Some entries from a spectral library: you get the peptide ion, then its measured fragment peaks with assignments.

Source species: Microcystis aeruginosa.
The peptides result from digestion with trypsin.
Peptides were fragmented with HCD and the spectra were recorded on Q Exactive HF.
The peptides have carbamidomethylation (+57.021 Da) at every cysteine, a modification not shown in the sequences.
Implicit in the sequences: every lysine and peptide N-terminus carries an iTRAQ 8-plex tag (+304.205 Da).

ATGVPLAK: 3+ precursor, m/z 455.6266
129.10	10	?
136.08	6	?
139.09	8	?
141.09	14	?
141.10	8	?
143.10	20	?
145.10	15	?
145.11	15	?
147.11	20	?
149.12	8	?
153.11	29	?
157.10	4	?
158.08	7	?
159.10	7	?
160.09	20	?
161.11	7	?
162.09	13	?
163.10	33	?
163.11	11	?
165.12	5	?
166.10	31	?
175.12	10	?
183.11	6	?
183.15	93	?
188.15	6	?
201.18	52	?
203.18	24	?
205.19	12	?
211.14	30	?
215.12	6	?
219.19	40	?
221.19	17	?
223.20	8	?
230.15	13	?
232.14	5	?
233.13	14	?
249.14	3	?
255.09	3	?
258.66	11	?
282.18	6	int(PLA)
288.20	3	?
290.20	4	?
304.17	7	?
304.23	5	?
305.21	21	whole tag
348.25	5	a1
366.75	10	y4^2
376.25	43	b1
433.26	5	?
437.29	4	?
451.32	56	y1
459.28	9	b2-H2O
477.29	13	b2
490.29	12	?
506.32	6	a3
516.31	25	b3-H2O
522.35	75	y2
533.31	6	?
534.32	100	b3
564.40	3	?
605.39	28	a4
633.38	41	b4
635.44	23	y3
732.49	13	y4
Assignment confidence: confident, 99%